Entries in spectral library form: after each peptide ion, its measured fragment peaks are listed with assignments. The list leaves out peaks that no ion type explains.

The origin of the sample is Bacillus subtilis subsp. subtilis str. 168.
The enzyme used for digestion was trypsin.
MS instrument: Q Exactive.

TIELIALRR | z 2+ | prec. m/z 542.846
175.119 ... 664 [y1]
187.144 ... 999 [a2]
197.129 ... 69 [b2-H2O]
215.140 ... 497 [b2]
344.182 ... 167 [b3]
371.260 ... 260 [y6^2]
435.780 ... 235 [y7^2]
457.268 ... 83 [b4]
492.320 ... 83 [y8^2]
498.312 ... 73 [y4-NH3]
515.345 ... 71 [y4]
628.428 ... 129 [y5]
724.481 ... 79 [y6-NH3]
853.531 ... 240 [y7-NH3]
870.566 ... 135 [y7]
910.572 ... 95 [b8]
Chance of being right: 99%